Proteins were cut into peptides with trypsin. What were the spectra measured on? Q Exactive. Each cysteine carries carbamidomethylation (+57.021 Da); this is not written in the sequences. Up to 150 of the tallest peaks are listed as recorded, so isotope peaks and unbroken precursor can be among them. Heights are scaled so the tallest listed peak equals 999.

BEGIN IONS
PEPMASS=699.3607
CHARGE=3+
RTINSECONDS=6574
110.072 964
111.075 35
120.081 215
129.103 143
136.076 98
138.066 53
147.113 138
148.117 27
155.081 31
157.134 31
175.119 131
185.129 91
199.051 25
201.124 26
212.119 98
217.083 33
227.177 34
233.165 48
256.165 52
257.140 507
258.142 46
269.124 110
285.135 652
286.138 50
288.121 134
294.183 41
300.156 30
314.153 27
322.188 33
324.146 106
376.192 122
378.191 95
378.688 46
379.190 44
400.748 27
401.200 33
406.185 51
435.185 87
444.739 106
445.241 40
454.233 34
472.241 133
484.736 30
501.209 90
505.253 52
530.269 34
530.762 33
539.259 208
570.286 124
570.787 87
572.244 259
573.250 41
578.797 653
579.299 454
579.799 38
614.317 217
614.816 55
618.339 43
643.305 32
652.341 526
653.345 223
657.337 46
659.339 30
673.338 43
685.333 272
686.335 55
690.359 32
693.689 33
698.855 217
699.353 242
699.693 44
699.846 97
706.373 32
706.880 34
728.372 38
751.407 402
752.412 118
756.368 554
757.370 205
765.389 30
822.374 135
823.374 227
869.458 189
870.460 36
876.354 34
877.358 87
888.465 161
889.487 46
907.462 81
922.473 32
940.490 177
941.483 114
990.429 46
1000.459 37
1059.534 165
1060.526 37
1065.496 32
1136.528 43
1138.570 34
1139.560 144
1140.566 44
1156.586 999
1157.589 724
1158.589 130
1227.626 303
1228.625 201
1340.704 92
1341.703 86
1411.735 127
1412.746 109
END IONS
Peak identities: y1 +R = 175.12, y3 +SN = 376.19, y4 +Y = 539.26, y5 +L = 652.34, y6 +V = 751.41, y7 +H = 888.47, y7^2+ = 444.74, y9 +GN = 1059.53, y9^2+ = 530.27, y10 +P = 1156.59, y10^2+ = 578.80, y11 +A = 1227.63, y11^2+ = 614.32, y12 +L = 1340.70, y13 +A = 1411.74, y13^2+ = 706.37, b2 +HF = 285.14, b4 +TD = 501.21, b5 +A = 572.24, b6 +I = 685.33, b7 +A = 756.37, b7^2+ = 378.69, b8 +L = 869.46, b9 +A = 940.49, b13^2+ = 673.34, y10-H2O = 1138.57, y10-NH3 = 1139.56, y10-NH3^2+ = 570.29, b9-H2O = 922.47, a2 = 257.14, a6 = 657.34, a7 = 728.37, prec-NH3^3+ = 693.69, internal-PG = 155.08, internal-AI-CO = 157.13, internal-AI = 185.13, internal-TD = 217.08, internal-AIA = 256.17, internal-PGN = 269.12, internal-TDA = 288.12, internal-DAI = 300.16, internal-TDAI = 401.20, internal-PGNH = 406.19, internal-FTDA = 435.19, internal-PGNHV = 505.25, internal-PGNHVL = 618.34, Imm-H = 110.07, Imm-F = 120.08, Imm-Y = 136.08, Imm-H iso1 = 111.08, a2 iso1 = 258.14, b2 iso1 = 286.14, b7^2+ iso1 = 379.19, y7^2+ iso1 = 445.24, y10-NH3^2+ iso1 = 570.79, b5 iso1 = 573.25, y10^2+ iso1 = 579.30, y10^2+ iso2 = 579.80, y11^2+ iso1 = 614.82, y5 iso1 = 653.35, b6 iso1 = 686.34, y13^2+ iso1 = 706.88, y6 iso1 = 752.41, b7 iso1 = 757.37, b8 iso1 = 870.46, y10-NH3 iso1 = 1140.57, y10 iso1 = 1157.59, y10 iso2 = 1158.59, y11 iso1 = 1228.63, y12 iso1 = 1341.70, y13 iso1 = 1412.75
Candidate: HFTDAIALAPGNHVLYSNR, very high
Theoretical neutral mass: 2095.0599 Da; Explained intensity: 82%; Backbone bonds with an ion: 14 of 18; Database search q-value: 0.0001; Residues the ladder does not order: H1-F2, T3-D4, G11-N12, S17-N18